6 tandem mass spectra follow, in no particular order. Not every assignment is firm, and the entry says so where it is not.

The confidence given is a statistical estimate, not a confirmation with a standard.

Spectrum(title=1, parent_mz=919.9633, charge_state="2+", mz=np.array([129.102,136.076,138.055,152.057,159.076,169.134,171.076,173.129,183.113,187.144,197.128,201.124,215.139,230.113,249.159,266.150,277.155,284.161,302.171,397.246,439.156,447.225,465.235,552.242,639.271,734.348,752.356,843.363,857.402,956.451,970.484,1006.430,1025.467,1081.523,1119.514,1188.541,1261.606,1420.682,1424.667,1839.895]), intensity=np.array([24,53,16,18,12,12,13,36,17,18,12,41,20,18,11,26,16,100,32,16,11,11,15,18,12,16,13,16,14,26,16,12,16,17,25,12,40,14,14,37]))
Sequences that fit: {"ISTLYYQLGDHELSLS": "good, 90%"}
Precursor error: +1.2 ppm
Peak assignments: 284.161: b3-H2O+; 136.076: imm(Y); 201.124: b2+; 1261.606: y11+; 173.129: a2+; 302.171: b3+; 215.139: int. TL; 187.144: int. TL-CO; 1081.523: y10-NH3+; 183.113: b2-H2O+; 277.155: int. LY; 397.246: b4-H2O+; 970.484: y9+; 465.235: int. STLY; 857.402: y8+; 1420.682: b12+; 1424.667: y12+; 197.128: int. TL-H2O; 249.159: int. LY-CO; 439.156: int. GDHE

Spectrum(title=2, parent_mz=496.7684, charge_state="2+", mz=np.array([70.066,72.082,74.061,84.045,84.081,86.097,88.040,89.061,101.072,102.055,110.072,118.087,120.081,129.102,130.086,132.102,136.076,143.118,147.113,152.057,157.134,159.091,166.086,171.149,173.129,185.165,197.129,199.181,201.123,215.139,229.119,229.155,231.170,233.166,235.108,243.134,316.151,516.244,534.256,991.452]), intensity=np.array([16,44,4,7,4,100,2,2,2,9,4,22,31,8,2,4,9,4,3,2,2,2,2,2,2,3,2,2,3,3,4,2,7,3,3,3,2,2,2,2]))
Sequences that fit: {"LGFSEVELV": "tentative, 45%", "none of these": "tentative, 55%"}
Peak assignments: 86.097: imm(L/I); 72.082: imm(V); 120.081: imm(F); 118.087: y1+; 102.055: imm(E); 231.170: y2+; 84.045: imm(E-H2O); 143.118: a2+; 229.119: int. EV; 215.139: int. EL-CO; 201.123: int. EV-CO; 235.108: int. FS; 243.134: int. EL; 516.244: b5-H2O+; 316.151: int. SEV; 534.256: b5+

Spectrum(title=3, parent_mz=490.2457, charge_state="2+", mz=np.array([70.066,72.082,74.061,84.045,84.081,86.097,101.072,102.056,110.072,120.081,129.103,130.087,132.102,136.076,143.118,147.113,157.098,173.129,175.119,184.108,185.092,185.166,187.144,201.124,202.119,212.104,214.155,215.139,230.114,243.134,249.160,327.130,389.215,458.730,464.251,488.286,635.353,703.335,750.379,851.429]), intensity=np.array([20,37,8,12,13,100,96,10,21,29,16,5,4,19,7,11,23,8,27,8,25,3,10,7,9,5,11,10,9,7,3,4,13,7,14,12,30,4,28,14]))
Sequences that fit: {"[Carbamidomethyl]-ATDFVVDR": "good, 85%", "none of these": "speculative, 15%"}
Precursor error: -0.2 ppm
Peak assignments: 101.072: a1+; 72.082: imm(V); 635.353: y5+; 120.081: imm(F); 750.379: y6+; 175.119: y1+; 851.429: y7+; 389.215: y3+; 488.286: y4+; 202.119: a2+; 230.114: b2+; 74.061: imm(T); 212.104: b2-H2O+; 327.130: b3-H2O+

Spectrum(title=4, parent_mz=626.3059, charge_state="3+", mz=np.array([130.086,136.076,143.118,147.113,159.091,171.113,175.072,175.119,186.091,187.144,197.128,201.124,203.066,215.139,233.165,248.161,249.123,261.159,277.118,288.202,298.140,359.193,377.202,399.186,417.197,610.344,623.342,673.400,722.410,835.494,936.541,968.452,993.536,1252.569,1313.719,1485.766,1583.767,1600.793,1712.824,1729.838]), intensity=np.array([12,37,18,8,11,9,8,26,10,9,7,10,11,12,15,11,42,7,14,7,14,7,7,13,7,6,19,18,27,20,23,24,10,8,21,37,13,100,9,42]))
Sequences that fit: {"FEDGDLTLYQSNAILR plus a sodium ion in place of a proton (+21.982 Da), site not determined": "tentative, 40%", "none of these": "tentative, 60%"}
Peak assignments: 1600.793: y14+; 249.123: a2+; 1729.838: y15+; 136.076: imm(Y); 1485.766: y13+; 175.119: y1+; 673.400: y6+; 277.118: b2+; 1583.767: y14-NH3+; 215.139: int. LT; 187.144: int. LT-CO; 1712.824: y15-NH3+; 288.202: y2+; 197.128: int. LT-H2O

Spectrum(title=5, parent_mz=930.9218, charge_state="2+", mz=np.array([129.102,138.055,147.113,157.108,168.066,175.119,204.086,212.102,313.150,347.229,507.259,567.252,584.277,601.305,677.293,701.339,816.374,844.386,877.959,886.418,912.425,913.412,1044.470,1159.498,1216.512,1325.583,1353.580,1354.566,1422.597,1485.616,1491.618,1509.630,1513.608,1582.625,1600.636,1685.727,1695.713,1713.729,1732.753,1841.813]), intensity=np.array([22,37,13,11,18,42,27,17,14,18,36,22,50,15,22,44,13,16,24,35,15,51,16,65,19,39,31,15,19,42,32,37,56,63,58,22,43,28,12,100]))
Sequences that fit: {"RPC[Carbamidomethyl]PFWAEDGHC[Carbamidomethyl]SIK as its M+1 isotope": "firm, 99%"}
Peak assignments: 1159.498: b9+; 1582.625: b13-H2O+; 1600.636: b13+; 1513.608: b12+; 701.339: y6+; 1695.713: b14-H2O+; 1485.616: a12+; 1325.583: a11+; 507.259: y4+; 1353.580: b11+; 1713.729: b14+; 1685.727: y14-H2O+; 677.293: b11++; 129.102: y1-H2O+; 1216.512: b10+; 347.229: y3+; 844.386: b6+; 1044.470: b8+; 147.113: y1+; 816.374: y7+

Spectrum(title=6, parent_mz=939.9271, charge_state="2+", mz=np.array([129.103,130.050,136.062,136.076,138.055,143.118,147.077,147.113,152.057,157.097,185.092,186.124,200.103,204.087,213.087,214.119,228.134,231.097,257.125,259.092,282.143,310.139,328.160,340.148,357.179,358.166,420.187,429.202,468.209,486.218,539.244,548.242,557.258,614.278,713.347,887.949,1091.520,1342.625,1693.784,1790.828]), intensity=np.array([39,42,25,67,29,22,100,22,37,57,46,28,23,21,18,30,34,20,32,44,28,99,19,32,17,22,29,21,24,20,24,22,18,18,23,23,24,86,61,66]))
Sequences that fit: {"EEVQAGVDAANSAAQQYQ": "good, 90%"}
Precursor error: +0.3 ppm
Peak assignments: 147.077: y1+; 310.139: y2+; 136.076: imm(Y); 259.092: b2+; 130.050: y1-NH3+; 228.134: int. AGV; 257.125: int. QAG; 340.148: b3-H2O+; 420.187: y3-H2O+; 468.209: b4-H2O+; 539.244: b5-H2O+; 713.347: b7+; 358.166: b3+; 231.097: a2+; 486.218: b4+; 328.160: int. AQQ; 614.278: b6+; 557.258: b5+; 357.179: int. EVQ

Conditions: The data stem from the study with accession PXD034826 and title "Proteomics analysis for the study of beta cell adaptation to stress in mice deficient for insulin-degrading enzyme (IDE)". The analysed material came from Mus musculus. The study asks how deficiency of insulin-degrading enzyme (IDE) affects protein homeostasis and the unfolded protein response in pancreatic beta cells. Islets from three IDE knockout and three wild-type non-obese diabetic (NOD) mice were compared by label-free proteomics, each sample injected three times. The protein sample was treated with trypsin for digestion. Mass spectrometer used: timsTOF. Fragments with a clear isotope pattern were recalculated as singly charged ions.